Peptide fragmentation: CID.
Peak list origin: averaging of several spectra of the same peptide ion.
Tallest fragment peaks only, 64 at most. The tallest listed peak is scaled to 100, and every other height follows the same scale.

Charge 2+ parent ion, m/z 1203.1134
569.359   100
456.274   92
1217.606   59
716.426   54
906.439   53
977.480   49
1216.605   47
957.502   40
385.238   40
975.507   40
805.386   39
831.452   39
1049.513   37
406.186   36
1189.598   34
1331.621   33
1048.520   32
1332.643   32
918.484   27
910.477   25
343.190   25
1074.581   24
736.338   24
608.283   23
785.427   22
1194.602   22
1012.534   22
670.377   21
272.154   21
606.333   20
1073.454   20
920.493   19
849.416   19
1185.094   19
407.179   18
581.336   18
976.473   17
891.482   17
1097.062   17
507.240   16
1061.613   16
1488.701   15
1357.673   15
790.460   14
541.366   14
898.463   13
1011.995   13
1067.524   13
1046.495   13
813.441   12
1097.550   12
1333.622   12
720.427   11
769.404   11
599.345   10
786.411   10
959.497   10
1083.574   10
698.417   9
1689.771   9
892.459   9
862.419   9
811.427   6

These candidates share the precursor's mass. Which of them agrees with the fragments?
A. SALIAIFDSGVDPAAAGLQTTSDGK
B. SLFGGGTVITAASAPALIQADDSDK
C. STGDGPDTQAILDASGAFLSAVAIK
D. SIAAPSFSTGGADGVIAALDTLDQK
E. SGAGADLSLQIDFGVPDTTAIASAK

Option A, SALIAIFDSGVDPAAAGLQTTSDGK. A count of matched b and y ions gives 23 for A, 0 for B, 0 for C, 5 for D and 1 for E.

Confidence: 0.99
What each peak is: 272.154 -> b3; 343.190 -> int LQT; 385.238 -> b4; 406.186 -> y4; 456.274 -> b5; 507.240 -> y5; 541.366 -> a6; 569.359 -> b6; 608.283 -> y6; 698.417 -> b7-H2O; 716.426 -> b7; 736.338 -> y7; 813.441 -> b8-H2O; 831.452 -> b8; 849.416 -> y8; 906.439 -> y9; 918.484 -> b9; 957.502 -> b10-H2O; 975.507 -> b10; 977.480 -> y10; 1048.520 -> y11; 1049.513 -> y11 13C; 1067.524 -> y22++; 1074.581 -> b11; 1189.598 -> b12; 1194.602 -> p-NH3++; 1216.605 -> y13; 1217.606 -> y13 13C; 1331.621 -> y14; 1332.643 -> y14 13C; 1357.673 -> b14; 1689.771 -> y18